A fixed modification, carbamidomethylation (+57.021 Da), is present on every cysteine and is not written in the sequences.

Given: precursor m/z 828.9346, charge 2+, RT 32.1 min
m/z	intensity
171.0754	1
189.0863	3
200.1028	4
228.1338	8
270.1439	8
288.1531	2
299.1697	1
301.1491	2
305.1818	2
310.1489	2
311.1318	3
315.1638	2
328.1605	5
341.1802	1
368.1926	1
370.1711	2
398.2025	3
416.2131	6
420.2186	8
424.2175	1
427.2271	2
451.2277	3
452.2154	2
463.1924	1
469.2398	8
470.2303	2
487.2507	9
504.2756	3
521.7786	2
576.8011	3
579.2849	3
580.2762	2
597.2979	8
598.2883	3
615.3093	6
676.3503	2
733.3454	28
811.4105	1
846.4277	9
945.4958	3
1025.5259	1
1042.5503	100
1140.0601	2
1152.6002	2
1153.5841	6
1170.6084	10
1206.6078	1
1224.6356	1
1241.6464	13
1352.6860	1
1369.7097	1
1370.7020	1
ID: TSVQAQPVLPTDSASR [99%]
Formula: C69H117N21O26; Precursor error: +4.1 ppm; Protein: Brevican core protein (BCAN, Q96GW7); Location: 623-638; Protein's organism: Homo sapiens; Precursor neutral mass: 1655.855 Da; Order taken from the database: T1-S2, P10-D12, S13-R16
Peaks accounted for: 420.2186 = y4 | 733.3454 = y7 | 846.4277 = y8 | 945.4958 = y9 | 1042.5503 = y10 | 521.7786 = y10^2 | 1170.6084 = y11 | 1241.6464 = y12 | 1369.7097 = y13 | 189.0863 = b2 | 288.1531 = b3 | 416.2131 = b4 | 487.2507 = b5 | 615.3093 = b6 | 1025.5259 = y10-17 | 1152.6002 = y11-18 | 1153.5841 = y11-17 | 576.8011 = y11-18^2 | 1352.6860 = y13-17 | 676.3503 = y13-18^2 | 171.0754 = b2-18 | 270.1439 = b3-18 | 398.2025 = b4-18 | 469.2398 = b5-18 | 597.2979 = b6-18 | 200.1028 = int(QA) | 228.1338 = int(VQ) | 299.1697 = int(VQA) | 315.1638 = int(SVQ) | 328.1605 = int(QAQ) | 427.2271 = int(VQAQ) | 1370.7020 = y13 M+1

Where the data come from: The specimen is from Homo sapiens. The experiment used HCD for fragmentation.